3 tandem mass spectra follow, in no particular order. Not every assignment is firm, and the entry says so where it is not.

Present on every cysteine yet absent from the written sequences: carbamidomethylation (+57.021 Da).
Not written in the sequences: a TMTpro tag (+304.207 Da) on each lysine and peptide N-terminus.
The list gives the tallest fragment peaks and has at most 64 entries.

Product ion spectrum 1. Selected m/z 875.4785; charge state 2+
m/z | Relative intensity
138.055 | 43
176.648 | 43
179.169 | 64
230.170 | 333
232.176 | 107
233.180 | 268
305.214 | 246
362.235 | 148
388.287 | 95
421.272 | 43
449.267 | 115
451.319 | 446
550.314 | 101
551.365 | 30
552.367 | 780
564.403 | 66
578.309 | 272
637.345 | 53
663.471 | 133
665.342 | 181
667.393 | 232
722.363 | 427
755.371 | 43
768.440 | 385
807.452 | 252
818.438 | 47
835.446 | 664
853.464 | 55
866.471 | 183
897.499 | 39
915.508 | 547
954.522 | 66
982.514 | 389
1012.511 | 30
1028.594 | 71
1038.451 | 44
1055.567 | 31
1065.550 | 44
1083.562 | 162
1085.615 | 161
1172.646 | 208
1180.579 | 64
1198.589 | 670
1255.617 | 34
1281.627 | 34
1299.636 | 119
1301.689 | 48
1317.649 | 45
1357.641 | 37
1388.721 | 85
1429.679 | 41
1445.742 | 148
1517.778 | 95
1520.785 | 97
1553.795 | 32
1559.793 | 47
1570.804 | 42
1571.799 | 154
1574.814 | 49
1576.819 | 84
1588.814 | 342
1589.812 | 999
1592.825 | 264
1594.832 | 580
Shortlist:
1) GSESGIFTN(deam)TK, 99%
Mods: deamidation on N9 | Molecular formula: C64[13C]14H126N14[15N]4O26 | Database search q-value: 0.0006 | Stretches of unproven order: none
Labelled peaks: whole tag = 305.214, b1 = 362.235, a2 = 421.272, b2 = 449.267, y1 = 451.319, a3 = 550.314, y2 = 552.367, b3 = 578.309, a4 = 637.345, b4 = 665.342, y3 = 667.393, b5 = 722.363, y4 = 768.440, a6 = 807.452, b6 = 835.446, p-H2O²⁺ = 866.471, y5-H2O = 897.499, y5 = 915.508, a7 = 954.522, b7 = 982.514, y6 = 1028.594, a8 = 1055.567, b8-H2O = 1065.550, b8 = 1083.562, y7 = 1085.615, y8 = 1172.646, b9-H2O = 1180.579, b9 = 1198.589, b10-H2O = 1281.627, b10 = 1299.636, y9 = 1301.689, y10 = 1388.721

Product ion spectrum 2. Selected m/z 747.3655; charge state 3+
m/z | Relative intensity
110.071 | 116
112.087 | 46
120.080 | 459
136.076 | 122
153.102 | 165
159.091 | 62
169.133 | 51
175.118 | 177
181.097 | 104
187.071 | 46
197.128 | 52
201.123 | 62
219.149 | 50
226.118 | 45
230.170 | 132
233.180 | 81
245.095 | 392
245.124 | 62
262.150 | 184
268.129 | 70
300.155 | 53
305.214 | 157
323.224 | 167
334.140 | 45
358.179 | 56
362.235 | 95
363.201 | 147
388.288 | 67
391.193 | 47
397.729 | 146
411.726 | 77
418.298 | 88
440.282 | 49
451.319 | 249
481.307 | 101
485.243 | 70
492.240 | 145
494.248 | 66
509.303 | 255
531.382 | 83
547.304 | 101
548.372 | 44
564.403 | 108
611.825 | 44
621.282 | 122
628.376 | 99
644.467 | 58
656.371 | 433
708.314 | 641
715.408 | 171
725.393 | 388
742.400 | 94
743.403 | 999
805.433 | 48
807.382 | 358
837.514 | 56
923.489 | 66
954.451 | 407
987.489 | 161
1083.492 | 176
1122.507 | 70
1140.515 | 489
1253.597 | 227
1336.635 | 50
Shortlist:
1) GFFSPM(ox)LGEFVSETESR, 70%
2) GFFSP(ox)MLGEFVSETESR, 30%
Labelled peaks for the leading candidate: Imm-R-NH3 = 112.087, Imm-F = 120.080, y1 = 175.118, internal GE = 187.071, internal PM(ox) = 245.095, y2-NH3 = 245.124, y2 = 262.150, internal LGE = 300.155, whole tag = 305.214, internal GEF = 334.140, internal PM(ox)L = 358.179, b1 = 362.235, y3 = 391.193, a2 = 481.307, y4 = 492.240, b2 = 509.303, y5 = 621.282, a3 = 628.376, b3 = 656.371, y6 = 708.314, a4 = 715.408, b4-H2O = 725.393, b4 = 743.403, y7 = 807.382, b6-CH4SO = 923.489, y8 = 954.451, b6 = 987.489, y9 = 1083.492, y10-H2O = 1122.507, y10 = 1140.515, y11 = 1253.597, y12-CH4SO = 1336.635

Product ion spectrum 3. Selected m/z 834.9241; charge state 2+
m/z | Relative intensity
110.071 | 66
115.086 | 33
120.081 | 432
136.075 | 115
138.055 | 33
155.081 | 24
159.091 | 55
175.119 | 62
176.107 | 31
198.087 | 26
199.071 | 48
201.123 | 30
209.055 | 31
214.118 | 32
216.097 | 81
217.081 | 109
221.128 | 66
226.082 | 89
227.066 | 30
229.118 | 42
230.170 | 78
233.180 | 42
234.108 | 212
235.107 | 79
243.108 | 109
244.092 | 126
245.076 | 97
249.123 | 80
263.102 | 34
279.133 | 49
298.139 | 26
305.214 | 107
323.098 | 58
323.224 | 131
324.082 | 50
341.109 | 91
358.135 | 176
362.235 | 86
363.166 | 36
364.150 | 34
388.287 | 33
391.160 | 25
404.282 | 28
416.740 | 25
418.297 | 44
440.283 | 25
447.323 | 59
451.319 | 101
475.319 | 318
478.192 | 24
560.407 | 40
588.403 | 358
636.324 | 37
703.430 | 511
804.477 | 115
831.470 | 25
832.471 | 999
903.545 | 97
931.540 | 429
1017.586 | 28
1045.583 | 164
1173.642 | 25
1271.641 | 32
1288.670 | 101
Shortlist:
1) GLIDEVNQDFTN, 99%
Mods: only the fixed ones | Molecular formula: C66[13C]7H114N16[15N]2O26 | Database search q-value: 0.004 | Peptide ends: one end was not made by the enzyme | Stretches of unproven order: T11-N12
Labelled peaks: Imm-F = 120.081, internal ID-CO = 201.123, internal VN = 214.118, y2-H2O = 216.097, y2-NH3 = 217.081, internal FT-CO = 221.128, internal DE-H2O = 227.066, internal ID = 229.118, y2 = 234.108, internal DF-CO = 235.107, internal NQ = 243.108, internal QD = 244.092, internal DE = 245.076, internal FT = 249.123, internal DF = 263.102, whole tag = 305.214, internal NQD = 358.135, b1 = 362.235, y3-H2O = 363.166, y3-NH3 = 364.150, internal QDF = 391.160, a2 = 447.323, b2 = 475.319, y4-H2O = 478.192, a3 = 560.407, b3 = 588.403, b4 = 703.430, a5 = 804.477, b5 = 832.471, a6 = 903.545, b6 = 931.540, a7 = 1017.586, b7 = 1045.583, b8 = 1173.642, b9-NH3 = 1271.641, b9 = 1288.670

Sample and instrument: Organism(s): Homo sapiens. Digested with trypsin. Fragmentation: HCD; instrument: Orbitrap Exploris 480.